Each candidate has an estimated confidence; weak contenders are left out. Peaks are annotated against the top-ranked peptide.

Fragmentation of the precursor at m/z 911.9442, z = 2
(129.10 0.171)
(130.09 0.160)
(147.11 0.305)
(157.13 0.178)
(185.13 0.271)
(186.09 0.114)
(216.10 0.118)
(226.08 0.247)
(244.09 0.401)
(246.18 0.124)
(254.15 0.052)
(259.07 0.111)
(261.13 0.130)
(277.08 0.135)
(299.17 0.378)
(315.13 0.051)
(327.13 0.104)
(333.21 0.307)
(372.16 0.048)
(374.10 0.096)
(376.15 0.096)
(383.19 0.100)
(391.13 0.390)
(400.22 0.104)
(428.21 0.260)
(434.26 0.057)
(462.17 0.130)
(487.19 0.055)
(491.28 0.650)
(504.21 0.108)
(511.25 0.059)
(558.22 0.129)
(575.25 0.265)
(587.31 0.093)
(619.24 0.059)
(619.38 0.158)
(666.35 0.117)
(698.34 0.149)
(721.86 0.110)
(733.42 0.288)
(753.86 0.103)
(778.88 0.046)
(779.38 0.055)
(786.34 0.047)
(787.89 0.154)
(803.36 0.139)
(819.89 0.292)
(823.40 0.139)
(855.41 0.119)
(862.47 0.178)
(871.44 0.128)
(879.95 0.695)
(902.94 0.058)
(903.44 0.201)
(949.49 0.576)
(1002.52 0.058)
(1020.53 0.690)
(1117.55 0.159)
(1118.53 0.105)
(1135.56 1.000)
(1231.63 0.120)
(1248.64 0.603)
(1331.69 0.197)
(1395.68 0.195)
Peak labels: 147.11 -> y(1)+ +K, 246.18 -> y(2)+ +V, 333.21 -> y(3)+ +S, 434.26 -> y(4)+ +T, 491.28 -> y(5)+ +G, 619.38 -> y(6)+ +K, 733.42 -> y(7)+ +N, 862.47 -> y(8)+ +E, 949.49 -> y(9)+ +S, 1020.53 -> y(10)+ +A, 1135.56 -> y(11)+ +D, 1248.64 -> y(12)+ +L, 1395.68 -> y(13)+ +M[Oxidation], 698.34 -> y(13)++, 819.89 -> y(15)++ +NE, 855.41 -> y(16)++ +A, 185.13 -> b(2)+ +LA, 299.17 -> b(3)+ +N, 428.21 -> b(4)+ +E, 575.25 -> b(5)+ +M[Oxidation], 803.36 -> b(7)+ +LD, 129.10 -> y(1)-H2O+, 130.09 -> y(1)-NH3+, 1002.52 -> y(10)-H2O+, 1117.55 -> y(11)-H2O+, 1118.53 -> y(11)-NH3+, 1331.69 -> y(13)-CH4SO+, 666.35 -> y(13)-CH4SO++, 753.86 -> y(14)-H2O++, 787.89 -> y(15)-CH4SO++, 823.40 -> y(16)-CH4SO++, 511.25 -> b(5)-CH4SO+, 558.22 -> b(5)-NH3+, 157.13 -> a(2)+, 400.22 -> a(4)+, 879.95 -> p-CH4SO++, 902.94 -> p-H2O++, 903.44 -> p-NH3++, 186.09 -> int AN, 216.10 -> int NE-CO, 226.08 -> int NE-H2O, 244.09 -> int NE, 259.07 -> int EM[Oxidation]-H2O, 261.13 -> int M[Oxidation]L, 277.08 -> int EM[Oxidation], 315.13 -> int ANE, 376.15 -> int M[Oxidation]LD, 391.13 -> int NEM[Oxidation], 462.17 -> int ANEM[Oxidation], 504.21 -> int NEM[Oxidation]L
Likeliest peptide: LANEM[Oxidation]LDASENKGTSVK (confident, 99%)
Mods: oxidation on M5
Formula: C74H127N21O30S
Precursor mass error: -2.2 ppm
Share of listed intensity explained: 91%
Backbone bonds with an ion: 16 of 16
Protein match: Small ribosomal subunit protein uS7 (rpsG, B6EPR6)
Location: 120-136
Precursor neutral mass: 1821.874 Da

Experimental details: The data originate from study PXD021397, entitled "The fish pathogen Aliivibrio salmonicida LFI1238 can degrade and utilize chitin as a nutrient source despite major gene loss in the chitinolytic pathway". organism=Aliivibrio salmonicida LFI1238. Recorded for this sample: strain: LFI1238; medium: minimal medium with 1% beta-chitin as sole carbon source; time: mid-exponential phase. Proteins were subjected to digestion with trypsin. Setup: Q Exactive, HCD.